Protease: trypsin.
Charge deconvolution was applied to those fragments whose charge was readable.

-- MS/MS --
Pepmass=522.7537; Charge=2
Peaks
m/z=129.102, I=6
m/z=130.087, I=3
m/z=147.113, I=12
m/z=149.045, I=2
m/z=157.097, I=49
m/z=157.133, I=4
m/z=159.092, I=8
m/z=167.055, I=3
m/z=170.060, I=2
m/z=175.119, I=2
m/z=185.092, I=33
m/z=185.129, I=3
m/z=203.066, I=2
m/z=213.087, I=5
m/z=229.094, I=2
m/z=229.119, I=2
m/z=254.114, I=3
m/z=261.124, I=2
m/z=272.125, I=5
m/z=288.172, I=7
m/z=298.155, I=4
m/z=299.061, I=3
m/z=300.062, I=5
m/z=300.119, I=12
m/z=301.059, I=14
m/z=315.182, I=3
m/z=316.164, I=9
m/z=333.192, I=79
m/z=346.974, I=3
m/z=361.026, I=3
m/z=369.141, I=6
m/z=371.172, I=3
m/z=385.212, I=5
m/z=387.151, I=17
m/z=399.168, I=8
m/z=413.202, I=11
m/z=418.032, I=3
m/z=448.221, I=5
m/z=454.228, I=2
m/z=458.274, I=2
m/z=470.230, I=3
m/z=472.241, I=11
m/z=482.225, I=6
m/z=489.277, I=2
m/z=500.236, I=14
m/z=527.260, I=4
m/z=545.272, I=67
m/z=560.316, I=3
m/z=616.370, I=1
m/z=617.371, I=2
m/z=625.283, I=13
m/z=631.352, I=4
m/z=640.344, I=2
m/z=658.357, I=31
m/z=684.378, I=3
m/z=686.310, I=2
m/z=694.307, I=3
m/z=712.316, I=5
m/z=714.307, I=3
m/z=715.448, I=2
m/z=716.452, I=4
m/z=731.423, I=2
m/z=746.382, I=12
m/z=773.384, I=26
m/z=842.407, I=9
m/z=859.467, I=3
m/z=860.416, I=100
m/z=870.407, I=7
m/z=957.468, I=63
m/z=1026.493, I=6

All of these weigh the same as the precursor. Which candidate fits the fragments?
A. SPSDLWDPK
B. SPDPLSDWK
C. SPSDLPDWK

Answer: C, SPSDLPDWK.

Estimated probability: 99%
What each peak is:
y1-H2O: 129.102
y1-NH3: 130.087
y1: 147.113
a2: 157.097
Imm-W: 159.092
b2: 185.092
int(SD): 203.066
int(PD): 213.087
int(DL): 229.119
b3-H2O: 254.114
b3: 272.125
int(PSD): 300.119
y2-H2O: 315.182
y2-NH3: 316.164
y2: 333.192
b4-H2O: 369.141
b4: 387.151
int(PDW): 399.168
int(PSDL): 413.202
y3: 448.221
y8-H2O(2+): 470.230
a5: 472.241
b5-H2O: 482.225
b5: 500.236
y4-H2O: 527.260
y4: 545.272
int(PSDLPD): 625.283
y5-H2O: 640.344
y5: 658.357
b7-H2O: 694.307
b7: 712.316
y6: 773.384
y7-H2O: 842.407
y7: 860.416
y8: 957.468